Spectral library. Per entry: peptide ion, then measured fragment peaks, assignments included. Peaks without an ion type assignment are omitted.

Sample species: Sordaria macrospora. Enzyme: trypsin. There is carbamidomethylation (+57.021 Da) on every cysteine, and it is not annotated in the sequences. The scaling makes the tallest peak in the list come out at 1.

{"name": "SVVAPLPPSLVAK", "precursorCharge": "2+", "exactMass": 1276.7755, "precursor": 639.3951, "mz": [129.10, 130.09, 143.12, 147.11, 159.11, 169.10, 171.11, 183.15, 187.11, 200.14, 201.12, 211.14, 218.15, 268.16, 282.18, 286.18, 298.18, 317.22, 329.22, 339.20, 356.22, 357.21, 395.23, 461.29, 494.30, 496.81, 565.33, 605.36, 614.39, 693.43, 711.44, 824.53, 903.58, 921.58, 961.55, 992.61, 1091.67, 1131.67], "intensity": [0.084, 0.013, 0.034, 0.043, 0.203, 0.034, 0.039, 0.116, 0.447, 0.012, 0.012, 0.105, 0.067, 0.047, 0.026, 0.461, 0.037, 0.018, 0.013, 0.017, 0.223, 0.069, 0.037, 0.048, 0.075, 0.013, 0.043, 0.019, 0.079, 0.057, 1.000, 0.073, 0.013, 0.624, 0.080, 0.172, 0.041, 0.019], "assignment": ["y1-H2O+", "y1-NH3+", "internal VA-CO", "y1+", "a2+", "b2-H2O+", "internal VA", "internal PL-CO", "b2+", "y2-H2O+", "y2-NH3+", "internal PL", "y2+", "b3-H2O+", "internal APL", "b3+", "internal PSL", "y3+", "a4+", "b4-H2O+", "y7++", "b4+", "internal LPPS", "y9++", "internal PPSLV", "y10++", "internal PPSLVA", "internal PLPPSL", "y6+", "y7-H2O+", "y7+", "y8+", "y9-H2O+", "y9+", "b10+", "y10+", "y11+", "b12+"]}
Certainty: firm, 99%

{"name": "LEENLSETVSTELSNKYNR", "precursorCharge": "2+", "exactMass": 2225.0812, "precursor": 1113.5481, "mz": [175.12, 200.14, 201.12, 215.14, 226.08, 228.14, 243.13, 244.09, 289.16, 339.17, 355.13, 357.18, 372.18, 373.14, 452.23, 458.22, 468.21, 469.19, 486.22, 554.28, 571.31, 580.32, 582.28, 599.30, 668.32, 669.32, 686.34, 694.36, 781.40, 797.37, 798.36, 815.38, 894.48, 898.42, 899.41, 916.43, 997.48, 1015.49, 1023.52, 1105.04, 1124.57, 1193.59, 1194.58, 1211.60, 1293.64, 1310.68, 1394.70, 1411.71, 1523.72, 1540.78, 1610.77, 1627.80, 1628.79, 1740.88, 1854.92, 1937.94, 1966.95, 1983.96, 2051.95], "intensity": [0.091, 0.025, 0.016, 0.073, 0.034, 0.036, 0.175, 0.059, 0.090, 0.023, 0.047, 0.040, 0.058, 0.042, 0.144, 0.034, 0.031, 0.021, 0.210, 0.052, 0.070, 0.053, 0.026, 0.167, 0.038, 0.066, 0.029, 0.117, 0.267, 0.018, 0.032, 0.054, 0.250, 0.042, 0.070, 0.052, 0.046, 0.028, 0.225, 0.086, 0.262, 0.017, 0.111, 1.000, 0.021, 0.208, 0.045, 0.447, 0.055, 0.146, 0.072, 0.287, 0.822, 0.076, 0.047, 0.016, 0.045, 0.041, 0.037], "assignment": ["y1+", "internal NL-CO", "internal LS", "a2+", "internal EN-H2O", "internal NL", "b2+", "internal EN", "y2+", "internal ENL-H2O", "internal EEN-H2O", "internal ENL", "b3+", "internal EEN", "y3+", "a4+", "b4-H2O+", "b4-NH3+", "b4+", "y9-NH3++", "a5+", "y4+", "b5-NH3+", "b5+", "b6-H2O+", "b6-NH3+", "b6+", "y5+", "y6+", "b7-H2O+", "b7-NH3+", "b7+", "y7+", "b8-H2O+", "b8-NH3+", "b8+", "b9-H2O+", "b9+", "y8+", "precursor-NH3++", "y9+", "y10-H2O+", "y10-NH3+", "y10+", "y11-NH3+", "y11+", "y12-NH3+", "y12+", "y13-NH3+", "y13+", "y14-NH3+", "y14+", "b15-H2O+", "y15+", "y16+", "b17+", "y17-NH3+", "y17+", "b18+"]}
Certainty: firm, 99%

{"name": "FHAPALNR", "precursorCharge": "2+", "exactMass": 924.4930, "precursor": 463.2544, "mz": [70.06, 86.10, 87.06, 110.07, 120.08, 158.09, 169.10, 175.12, 181.11, 209.10, 257.14, 272.14, 285.13, 338.16, 353.22, 356.17, 385.22, 389.72, 473.28, 553.31, 570.34, 624.34, 641.37, 778.43], "intensity": [0.021, 0.038, 0.019, 0.136, 0.088, 0.036, 0.020, 0.092, 0.063, 0.178, 0.183, 0.027, 1.000, 0.044, 0.010, 0.393, 0.012, 0.157, 0.034, 0.054, 0.957, 0.037, 0.812, 0.013], "assignment": ["immonium P", "immonium L/I", "immonium N", "immonium H", "immonium F", "y1-NH3+", "internal AP", "y1+", "internal HA-CO", "internal HA", "a2+", "y2-NH3+", "b2+", "b3-H2O+", "internal APAL", "b3+", "y3-NH3+", "y7++", "y4+", "y5-NH3+", "y5+", "y6-NH3+", "y6+", "y7+"]}
Certainty: firm, 99%

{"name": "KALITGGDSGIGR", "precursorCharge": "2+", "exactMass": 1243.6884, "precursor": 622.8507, "mz": [101.11, 172.14, 175.12, 182.13, 183.11, 185.13, 199.18, 200.14, 227.18, 232.14, 285.23, 295.21, 296.20, 298.21, 313.22, 398.31, 402.24, 408.30, 426.31, 489.28, 499.36, 509.35, 527.35, 584.38, 613.85, 614.34, 661.33, 718.35, 756.43, 801.39, 819.39, 914.47, 932.48, 1013.55, 1027.55, 1045.57, 1116.60], "intensity": [0.055, 0.011, 0.021, 0.036, 0.034, 0.042, 0.038, 0.061, 0.021, 0.011, 0.022, 0.075, 0.063, 0.015, 0.138, 0.112, 0.011, 0.028, 0.164, 0.258, 0.015, 0.028, 0.034, 0.012, 0.048, 0.027, 0.068, 0.358, 0.041, 0.019, 1.000, 0.013, 0.439, 0.014, 0.013, 0.342, 0.289], "assignment": ["a1+", "a2+", "y1+", "b2-H2O+", "b2-NH3+", "internal AL", "internal LI-CO", "b2+", "internal LI", "y2+", "a3+", "b3-H2O+", "b3-NH3+", "internal ALI", "b3+", "a4+", "y4+", "b4-H2O+", "b4+", "y5+", "a5+", "b5-H2O+", "b5+", "b6+", "precursor-H2O++", "precursor-NH3++", "y7+", "y8+", "b8+", "y9-H2O+", "y9+", "y10-H2O+", "y10+", "b11+", "y11-H2O+", "y11+", "y12+"]}
Certainty: firm, 99%

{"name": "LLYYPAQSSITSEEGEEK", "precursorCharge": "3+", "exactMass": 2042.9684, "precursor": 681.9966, "mz": [141.10, 147.11, 169.10, 173.13, 183.11, 187.07, 189.09, 199.07, 199.18, 201.12, 217.08, 227.18, 258.14, 276.16, 297.15, 299.14, 327.13, 332.16, 384.19, 387.19, 390.24, 405.20, 440.21, 445.16, 462.22, 525.31, 553.30, 591.26, 650.36, 653.29, 702.30, 720.30, 807.34, 890.37, 891.35, 908.38, 1021.46, 1108.49, 1195.53, 1473.68, 1491.68], "intensity": [0.046, 0.037, 0.079, 0.033, 0.018, 0.016, 0.040, 0.021, 0.449, 0.032, 0.026, 0.353, 0.039, 0.110, 0.231, 0.128, 0.035, 0.016, 0.040, 0.014, 0.246, 0.021, 0.031, 0.019, 0.220, 0.082, 0.148, 0.225, 0.047, 0.026, 0.023, 0.168, 0.470, 0.044, 0.029, 1.000, 0.099, 0.075, 0.164, 0.118, 0.064], "assignment": ["internal PA-CO", "y1+", "internal PA", "internal SI-CO", "internal SI-H2O", "internal EG", "internal TS", "internal SE-H2O", "a2+", "internal SI", "internal SE", "b2+", "y2-H2O+", "y2+", "internal PAQ", "internal YY-CO", "internal YY", "internal YPA", "internal PAQS", "y3-H2O+", "b3+", "y3+", "internal LYY", "internal EEGE", "y4+", "a4+", "b4+", "y5+", "b5+", "y12-H2O++", "y6-H2O+", "y6+", "y7+", "y8-H2O+", "y8-NH3+", "y8+", "y9+", "y10+", "y11+", "y14-H2O+", "y14+"]}
Certainty: firm, 99%